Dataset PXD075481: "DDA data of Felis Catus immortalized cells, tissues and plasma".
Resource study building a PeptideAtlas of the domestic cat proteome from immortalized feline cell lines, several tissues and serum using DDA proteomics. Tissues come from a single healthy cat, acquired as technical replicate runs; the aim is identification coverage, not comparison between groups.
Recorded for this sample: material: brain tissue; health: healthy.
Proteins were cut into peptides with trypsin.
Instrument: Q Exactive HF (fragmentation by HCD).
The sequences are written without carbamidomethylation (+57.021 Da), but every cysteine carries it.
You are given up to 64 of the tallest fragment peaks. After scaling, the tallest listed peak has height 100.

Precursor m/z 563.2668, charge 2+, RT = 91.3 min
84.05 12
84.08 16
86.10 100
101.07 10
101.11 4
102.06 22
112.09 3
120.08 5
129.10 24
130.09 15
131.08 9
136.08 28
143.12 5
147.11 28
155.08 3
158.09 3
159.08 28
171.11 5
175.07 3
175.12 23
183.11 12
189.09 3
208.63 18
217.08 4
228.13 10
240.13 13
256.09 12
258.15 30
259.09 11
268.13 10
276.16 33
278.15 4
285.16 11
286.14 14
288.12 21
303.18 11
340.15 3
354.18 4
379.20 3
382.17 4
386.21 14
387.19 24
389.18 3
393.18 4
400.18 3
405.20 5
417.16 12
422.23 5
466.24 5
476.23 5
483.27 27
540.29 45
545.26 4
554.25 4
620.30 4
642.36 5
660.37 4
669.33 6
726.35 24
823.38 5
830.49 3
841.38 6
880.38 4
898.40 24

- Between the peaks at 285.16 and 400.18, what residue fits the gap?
  For a gap of 115.02, the match is aspartate (D), with residue mass 115.03.

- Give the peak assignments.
  86.10 -> immonium L/I; 540.29 -> y6; 483.27 -> y5; 726.35 -> y8; 898.40 -> y10; 175.12 -> y1; 102.06 -> immonium E; 286.14 -> LGD internal; 386.21 -> y4; 84.05 -> immonium E-H2O; 285.16 -> b4; 228.13 -> b3; 669.33 -> y7; 841.38 -> y9; 466.24 -> y5-NH3; 823.38 -> y9-H2O; 382.17 -> b5-H2O; 880.38 -> y10-H2O; 112.09 -> immonium R-NH3; 158.09 -> y1-NH3; 400.18 -> b5

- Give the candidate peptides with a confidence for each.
  * GGLGDGEGPPGGR, 0.99

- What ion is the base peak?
  The signal at m/z 86.10 corresponds to immonium L/I, namely the immonium ion of leucine or isoleucine.

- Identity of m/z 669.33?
  m/z: 669.33 | Ion: y7 | Description: the last 7 residues (EGPPGGR), charge 1+

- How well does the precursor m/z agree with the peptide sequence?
  The calculated m/z equals 563.2678; accordingly, the error equals -1.8 ppm.

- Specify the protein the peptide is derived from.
  Synaptic vesicle glycoprotein 2A (SV2A, A0ABI8A9E8), residues 124 to 136.